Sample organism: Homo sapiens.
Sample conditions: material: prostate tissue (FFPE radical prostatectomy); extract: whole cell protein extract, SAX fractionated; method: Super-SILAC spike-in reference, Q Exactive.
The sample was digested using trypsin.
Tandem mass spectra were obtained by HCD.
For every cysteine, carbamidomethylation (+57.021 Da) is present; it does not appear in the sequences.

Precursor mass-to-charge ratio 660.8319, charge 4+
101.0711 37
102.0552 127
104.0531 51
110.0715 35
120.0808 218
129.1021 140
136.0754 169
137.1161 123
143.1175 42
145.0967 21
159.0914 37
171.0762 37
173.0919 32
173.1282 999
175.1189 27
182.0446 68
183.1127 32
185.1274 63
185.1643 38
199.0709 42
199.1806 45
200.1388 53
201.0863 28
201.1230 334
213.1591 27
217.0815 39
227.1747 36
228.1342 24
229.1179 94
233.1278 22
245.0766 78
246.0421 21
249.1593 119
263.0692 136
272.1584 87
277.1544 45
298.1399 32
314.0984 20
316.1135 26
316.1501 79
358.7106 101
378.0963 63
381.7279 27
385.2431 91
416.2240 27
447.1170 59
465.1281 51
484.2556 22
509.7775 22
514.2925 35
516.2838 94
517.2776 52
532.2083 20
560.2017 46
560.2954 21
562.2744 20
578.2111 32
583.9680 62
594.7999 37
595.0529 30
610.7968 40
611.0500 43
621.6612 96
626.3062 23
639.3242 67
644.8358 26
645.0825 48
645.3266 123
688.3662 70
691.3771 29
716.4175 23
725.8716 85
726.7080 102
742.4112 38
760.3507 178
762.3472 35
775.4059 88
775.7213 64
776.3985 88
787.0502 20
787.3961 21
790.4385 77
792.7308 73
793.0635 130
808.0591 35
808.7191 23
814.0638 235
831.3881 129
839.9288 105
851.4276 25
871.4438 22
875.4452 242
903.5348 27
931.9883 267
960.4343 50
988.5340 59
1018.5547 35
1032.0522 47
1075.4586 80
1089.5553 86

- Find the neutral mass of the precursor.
  Subtract 1.00728 from the m/z and multiply the result by 4: 2639.298 Da.

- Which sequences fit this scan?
  SLDM(ox)DSIIAEVKAQYEDIANRSR (prob. 99%)

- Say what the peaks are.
  101.0711 [immonium Q], 102.0552 [immonium E], 104.0531 [immonium M], 136.0754 [immonium Y], 173.0919 [int. AE-CO], 173.1282 [a2], 175.1189 [y1], 183.1127 [b2-H2O], 185.1274 [int. IA], 199.1806 [int. II-CO], 200.1388 [int. KA], 201.0863 [int. AE], 201.1230 [b2], 217.0815 [int. ED-CO], 227.1747 [int. II], 229.1179 [int. LD], 245.0766 [int. ED], 263.0692 [int. DM(ox)], 298.1399 [b3-H2O], 316.1501 [b3], 358.7106 [y6^2+], 378.0963 [int. DM(ox)D], 385.2431 [int. SIIA], 416.2240 [y7^2+], 465.1281 [int. DM(ox)DS], 484.2556 [y12^3+], 517.2776 [y13^3+], 560.2017 [b5-H2O], 562.2744 [y9^2+], 578.2111 [b5], 583.9680 [y15^3+], 610.7968 [y21^4+], 611.0500 [y21^4+ 13C], 621.6612 [y16^3+], 626.3062 [y10^2+], 688.3662 [y18^3+], 716.4175 [y6], 725.8716 [y12^2+], 726.7080 [y19^3+], 775.4059 [y13^2+], 775.7213 [y20^3+], 814.0638 [y21^3+], 839.9288 [y14^2+], 875.4452 [y15^2+], 931.9883 [y16^2+], 988.5340 [y17^2+], 1032.0522 [y18^2+], 1089.5553 [y19^2+]